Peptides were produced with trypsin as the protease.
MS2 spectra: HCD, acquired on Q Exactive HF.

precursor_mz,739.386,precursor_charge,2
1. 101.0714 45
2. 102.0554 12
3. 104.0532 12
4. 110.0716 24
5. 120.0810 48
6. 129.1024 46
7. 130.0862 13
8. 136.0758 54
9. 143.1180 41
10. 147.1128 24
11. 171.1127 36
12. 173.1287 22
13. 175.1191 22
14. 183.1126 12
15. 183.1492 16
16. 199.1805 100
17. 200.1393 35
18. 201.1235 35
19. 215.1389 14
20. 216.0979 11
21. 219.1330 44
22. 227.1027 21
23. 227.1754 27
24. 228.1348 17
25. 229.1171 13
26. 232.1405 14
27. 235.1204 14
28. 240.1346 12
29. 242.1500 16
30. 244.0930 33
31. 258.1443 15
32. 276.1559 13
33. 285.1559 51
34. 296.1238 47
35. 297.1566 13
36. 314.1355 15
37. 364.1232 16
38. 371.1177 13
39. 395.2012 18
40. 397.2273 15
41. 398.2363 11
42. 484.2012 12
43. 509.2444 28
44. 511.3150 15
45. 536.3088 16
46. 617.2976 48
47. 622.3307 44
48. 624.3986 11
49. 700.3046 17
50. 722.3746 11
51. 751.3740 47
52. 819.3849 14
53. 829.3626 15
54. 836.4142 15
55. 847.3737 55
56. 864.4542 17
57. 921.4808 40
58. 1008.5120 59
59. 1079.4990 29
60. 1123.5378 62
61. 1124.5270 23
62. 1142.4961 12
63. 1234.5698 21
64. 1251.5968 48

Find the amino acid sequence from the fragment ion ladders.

Precursor: m/z 739.386; charge: 2+; neutral mass: 1476.757 Da.

Reading the y ions from the C-terminus, with water plus a proton (19.018) as the start:
y1 175.1191: +156.1013 = R
y2 232.1405: +57.0214 = G
y3 395.2012: +163.0607 = Y
y4 509.2444: +114.0432 = N
y5 622.3307: +113.0863 = L/I
y6 751.3740: +129.0433 = E
y7 864.4542: +113.0802 = L/I
y8 921.4808: +57.0266 = G
y9 1008.5120: +87.0312 = S
y10 1123.5378: +115.0258 = D
y11 1251.5968: +128.0590 = Q
How far from the last y ion to MH+? 226.17 = tentatively L/I + L/I

Combined: <gap 226.17>QDSGLELNYGR. These steps give only the mass of each gap. L = Leu or Ile.

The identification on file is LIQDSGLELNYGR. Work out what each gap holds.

Gap 226.17 -> LI (226.168)
The whole peptide comes to 1476.757 Da, against 1476.757 measured.

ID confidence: firm
Ions assigned: 101.0714 (Imm-Q), 102.0554 (Imm-E), 136.0758 (Imm-Y), 175.1191 (y1), 199.1805 (a2), 227.1754 (b2), 232.1405 (y2), 240.1346 (SGL-H2O internal), 258.1443 (SGL internal), 395.2012 (y3), 509.2444 (y4), 617.2976 (y11-H2O++), 622.3307 (y5), 751.3740 (y6), 864.4542 (y7), 921.4808 (y8), 1008.5120 (y9), 1123.5378 (y10), 1234.5698 (y11-NH3), 1251.5968 (y11)